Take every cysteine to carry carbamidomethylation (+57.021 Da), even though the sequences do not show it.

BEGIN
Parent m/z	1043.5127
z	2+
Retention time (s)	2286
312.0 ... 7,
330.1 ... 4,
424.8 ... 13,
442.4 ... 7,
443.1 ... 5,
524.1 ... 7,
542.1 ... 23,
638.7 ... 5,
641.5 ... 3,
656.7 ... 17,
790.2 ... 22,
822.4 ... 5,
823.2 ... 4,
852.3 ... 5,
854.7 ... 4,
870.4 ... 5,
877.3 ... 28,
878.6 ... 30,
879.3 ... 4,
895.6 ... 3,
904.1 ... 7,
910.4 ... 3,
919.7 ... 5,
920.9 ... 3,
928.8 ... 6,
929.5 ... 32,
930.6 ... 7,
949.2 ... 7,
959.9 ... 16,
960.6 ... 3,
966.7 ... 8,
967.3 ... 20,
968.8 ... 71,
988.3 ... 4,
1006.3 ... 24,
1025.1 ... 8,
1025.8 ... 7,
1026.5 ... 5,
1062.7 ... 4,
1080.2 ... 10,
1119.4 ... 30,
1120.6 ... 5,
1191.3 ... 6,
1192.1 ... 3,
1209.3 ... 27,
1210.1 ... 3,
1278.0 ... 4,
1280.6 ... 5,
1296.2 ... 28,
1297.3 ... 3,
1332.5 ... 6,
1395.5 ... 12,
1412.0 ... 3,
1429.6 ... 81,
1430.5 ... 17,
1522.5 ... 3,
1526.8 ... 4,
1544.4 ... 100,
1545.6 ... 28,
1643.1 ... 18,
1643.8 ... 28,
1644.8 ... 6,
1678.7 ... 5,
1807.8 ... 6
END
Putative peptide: DITIVDPNVIESPEREEM
How sure: confident
Modified residues: none
Formula: C88H144N22O34S
Intensity explained: 73%
Protein: Peptidoglycan/xylan/chitin deacetylase (PgdA/CDA1 family) (C8U37_10888, A0A2T5IL22)
Organism: Trichococcus patagoniensis
Neutral mass: 2085.011 Da
Ion assignments: b3-H2O+ 312.0 | b3+ 330.1 | b4+ 443.1 | b5-H2O+ 524.1 | b5+ 542.1 | y6+ 790.2 | y14++ 822.4 | y7+ 877.3 | y15++ 878.6 | y16++ 929.5 | b17-H2O++ 959.9 | b9+ 967.3 | b17++ 968.8 | y8-H2O+ 988.3 | y8+ 1006.3 | b10+ 1080.2 | y9+ 1119.4 | b11+ 1209.3 | b11+ iso1 1210.1 | y11+ 1332.5 | y12+ 1429.6 | y12+ iso1 1430.5 | b14+ 1522.5 | y13+ 1544.4 | y13+ iso1 1545.6 | y14+ 1643.8 | y14+ iso1 1644.8 | b15+ 1678.7 | b16+ 1807.8

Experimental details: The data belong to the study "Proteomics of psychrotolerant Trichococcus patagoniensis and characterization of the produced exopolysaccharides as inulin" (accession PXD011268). Source organism: Trichococcus patagoniensis. Experimental condition: strain: DSM 18806T; material: cells; treatment: growth at 0 °C; extract: French press lysate, in-gel tryptic digest; fraction: gel slice b. The proteins underwent trypsin digestion. Setup: LTQ Orbitrap, CID. MS2 resolution: low (0.5 m/z tolerance).